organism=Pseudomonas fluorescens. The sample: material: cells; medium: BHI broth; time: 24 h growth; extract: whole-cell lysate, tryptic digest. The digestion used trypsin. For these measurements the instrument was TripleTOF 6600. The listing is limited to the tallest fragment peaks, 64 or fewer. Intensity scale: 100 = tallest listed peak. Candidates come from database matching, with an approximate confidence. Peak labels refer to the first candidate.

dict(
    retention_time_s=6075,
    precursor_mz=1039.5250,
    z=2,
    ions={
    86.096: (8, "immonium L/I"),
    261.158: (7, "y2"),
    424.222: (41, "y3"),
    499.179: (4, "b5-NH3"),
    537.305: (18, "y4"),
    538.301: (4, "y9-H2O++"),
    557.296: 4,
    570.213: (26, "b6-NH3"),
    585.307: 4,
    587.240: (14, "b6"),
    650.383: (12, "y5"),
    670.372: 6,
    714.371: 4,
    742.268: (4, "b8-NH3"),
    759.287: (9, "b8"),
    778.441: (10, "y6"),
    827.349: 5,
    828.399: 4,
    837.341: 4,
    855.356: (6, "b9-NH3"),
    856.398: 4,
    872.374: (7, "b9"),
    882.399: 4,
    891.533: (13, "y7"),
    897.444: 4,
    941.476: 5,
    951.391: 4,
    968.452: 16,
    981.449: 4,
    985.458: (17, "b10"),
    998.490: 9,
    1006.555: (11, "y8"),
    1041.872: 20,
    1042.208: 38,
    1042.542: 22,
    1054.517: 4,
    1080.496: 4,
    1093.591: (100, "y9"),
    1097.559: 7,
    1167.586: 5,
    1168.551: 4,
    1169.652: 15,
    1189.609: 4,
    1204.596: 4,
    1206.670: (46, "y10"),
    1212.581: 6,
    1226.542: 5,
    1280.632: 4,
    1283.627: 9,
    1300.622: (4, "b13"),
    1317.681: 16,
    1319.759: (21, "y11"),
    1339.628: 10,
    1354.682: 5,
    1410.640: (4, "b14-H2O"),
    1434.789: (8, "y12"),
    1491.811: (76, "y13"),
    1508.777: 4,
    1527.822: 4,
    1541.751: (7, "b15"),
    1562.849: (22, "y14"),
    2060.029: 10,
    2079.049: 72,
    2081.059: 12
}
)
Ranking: {"NATDNAGDLISDLQLIYNK": 0.99}
Modifications: none | Monoisotopic mass: 2077.0328 Da | Matched intensity: 58% | Bond coverage: 13 of 18 | Source protein: ATP synthase gamma chain (atpG, Q3K440) | Protein's organism: Pseudomonas fluorescens | Order taken from the database: N1-N5, N18-K19